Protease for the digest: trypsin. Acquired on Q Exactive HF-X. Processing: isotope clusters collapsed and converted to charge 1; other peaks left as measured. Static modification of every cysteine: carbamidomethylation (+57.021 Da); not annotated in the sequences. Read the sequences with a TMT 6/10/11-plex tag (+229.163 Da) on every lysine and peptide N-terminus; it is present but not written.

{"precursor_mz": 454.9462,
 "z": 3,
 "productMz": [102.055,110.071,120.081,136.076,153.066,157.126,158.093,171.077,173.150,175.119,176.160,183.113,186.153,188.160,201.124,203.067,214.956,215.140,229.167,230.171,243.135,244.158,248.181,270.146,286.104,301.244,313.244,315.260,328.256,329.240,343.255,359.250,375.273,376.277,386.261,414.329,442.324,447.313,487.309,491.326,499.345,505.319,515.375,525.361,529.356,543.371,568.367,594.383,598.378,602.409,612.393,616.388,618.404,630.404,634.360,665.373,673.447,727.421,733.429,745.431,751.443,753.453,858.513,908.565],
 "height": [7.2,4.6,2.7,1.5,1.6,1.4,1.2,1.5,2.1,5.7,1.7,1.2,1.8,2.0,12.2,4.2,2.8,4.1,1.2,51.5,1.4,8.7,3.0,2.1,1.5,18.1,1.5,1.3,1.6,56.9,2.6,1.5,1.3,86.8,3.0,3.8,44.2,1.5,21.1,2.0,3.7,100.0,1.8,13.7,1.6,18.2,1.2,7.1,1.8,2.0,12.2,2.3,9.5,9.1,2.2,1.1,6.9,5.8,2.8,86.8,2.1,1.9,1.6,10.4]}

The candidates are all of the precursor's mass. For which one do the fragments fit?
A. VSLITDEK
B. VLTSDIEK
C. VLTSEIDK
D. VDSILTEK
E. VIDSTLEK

B - VLTSDIEK. b and y ions with a match: 5 for A, 10 for B, 6 for C, 4 for D and 7 for E.

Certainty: very high, 99%
Identified fragments:
mz,ion
505.319,y(2)
376.277,y(1)
745.431,b(5)
329.240,b(1)
230.171,whole tag
442.324,b(2)
487.309,y(2)-H2O
543.371,b(3)
301.244,a(1)
525.361,b(3)-H2O
612.393,b(4)-H2O
618.404,y(3)
630.404,b(4)
244.158,y(2)-H2O++
102.055,imm E
727.421,b(5)-H2O
203.067,internal SD
215.140,internal LT
414.329,a(2)
733.429,y(4)
602.409,a(4)
515.375,a(3)
858.513,b(6)
359.250,y(1)-NH3
243.135,internal IE